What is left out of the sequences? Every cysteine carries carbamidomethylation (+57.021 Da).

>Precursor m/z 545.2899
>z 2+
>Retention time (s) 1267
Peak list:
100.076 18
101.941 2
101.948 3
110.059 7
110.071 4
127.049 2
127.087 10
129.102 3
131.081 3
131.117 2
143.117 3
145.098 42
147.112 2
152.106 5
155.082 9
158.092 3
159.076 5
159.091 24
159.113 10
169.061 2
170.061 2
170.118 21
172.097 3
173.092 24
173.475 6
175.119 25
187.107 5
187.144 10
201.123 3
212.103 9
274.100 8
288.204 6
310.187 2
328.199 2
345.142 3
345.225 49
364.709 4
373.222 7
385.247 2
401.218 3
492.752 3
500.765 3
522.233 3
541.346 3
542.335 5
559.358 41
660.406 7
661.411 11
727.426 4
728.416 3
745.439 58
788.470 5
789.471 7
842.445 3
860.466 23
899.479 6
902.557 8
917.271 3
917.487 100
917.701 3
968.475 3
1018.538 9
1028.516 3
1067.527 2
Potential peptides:
* ATGDWK(+86.04)GLR | 90%
Theoretical neutral mass: 1088.5615 Da
Precursor error: +3.5 ppm
Intensity explained: 70%
Source protein: Large ribosomal subunit protein uL11 (Rpl12, P35979)
Position in protein: 49-57
Measured neutral mass: 1088.565 Da
Order not fixed by the main ion series: none
Annotation: internal TG-28 = 131.081; a2 = 145.098; b2-18 = 155.082; y1-17 = 158.092; internal TG = 159.076; Imm-W = 159.091; b2 = 173.092; y1 = 175.119; b3-18 = 212.103; y2 = 288.204; y3-17 = 328.199; b4 = 345.142; y3 = 345.225; y5-17(2+) = 364.709; y5(2+) = 373.222; internal K(+86.04)GL = 385.247; internal WK(+86.04) = 401.218; y8-18(2+) = 500.765; y4-18 = 541.346; y4-17 = 542.335; y4 = 559.358; y5-17 = 728.416; y5 = 745.439; y6 = 860.466; y7-18 = 899.479; y7 = 917.487; y8 = 1018.538

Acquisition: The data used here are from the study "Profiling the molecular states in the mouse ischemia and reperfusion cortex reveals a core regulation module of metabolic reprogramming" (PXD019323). The analysed material came from Mus musculus. The study examines how lactate accumulating during the ischemia stage of ischemic stroke affects brain injury through protein lysine lactylation. Label-free proteome and lactylproteome profiling compared mouse ischemic cortex from sham mice, mice after 6 h ischemia, and mice after 1.5 h ischemia plus 24 h reperfusion, with three replicates per group. The enzyme used for digestion was trypsin. Fragmentation: HCD; instrument: Q Exactive Plus.